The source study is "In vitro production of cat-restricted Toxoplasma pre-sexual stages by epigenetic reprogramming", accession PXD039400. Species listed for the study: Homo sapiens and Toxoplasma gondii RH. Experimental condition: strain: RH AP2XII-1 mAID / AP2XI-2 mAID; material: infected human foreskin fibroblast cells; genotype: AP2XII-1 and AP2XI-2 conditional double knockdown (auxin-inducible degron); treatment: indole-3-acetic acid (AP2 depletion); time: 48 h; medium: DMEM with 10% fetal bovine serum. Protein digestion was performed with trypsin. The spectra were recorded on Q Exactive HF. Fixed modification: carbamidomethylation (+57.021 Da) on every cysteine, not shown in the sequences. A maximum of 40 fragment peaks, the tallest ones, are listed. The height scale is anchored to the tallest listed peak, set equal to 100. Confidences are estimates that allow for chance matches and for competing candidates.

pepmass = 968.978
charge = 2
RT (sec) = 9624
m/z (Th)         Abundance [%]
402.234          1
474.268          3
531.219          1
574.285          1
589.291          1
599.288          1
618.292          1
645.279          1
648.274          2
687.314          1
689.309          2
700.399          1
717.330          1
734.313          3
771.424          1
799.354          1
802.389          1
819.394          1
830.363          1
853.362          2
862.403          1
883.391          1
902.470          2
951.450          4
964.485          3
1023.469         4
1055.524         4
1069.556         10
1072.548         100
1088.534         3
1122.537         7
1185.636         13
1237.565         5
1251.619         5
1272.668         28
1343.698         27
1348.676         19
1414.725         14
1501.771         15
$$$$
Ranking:
1) YGNTSAASIPLCLDEAVR: confident
Molecular formula: C82H133N23O29S | Intensity explained: 79% | Bonds covered: 9 of 17 | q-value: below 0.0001 | Order not fixed by the main ion series: Y1-T4, P10-L11, C12-L13, E15-R18
Fragment assignments: 1072.548 (y9) | 1272.668 (y11) | 1343.698 (y12) | 1348.676 (b13) | 1501.771 (y14) | 1414.725 (y13) | 1185.636 (y10) | 1055.524 (y9-NH3) | 474.268 (y4) | 734.313 (b8-H2O) | 648.274 (b7-NH3) | 862.403 (y7) | 599.288 (internal PLCLD) | 589.291 (y5)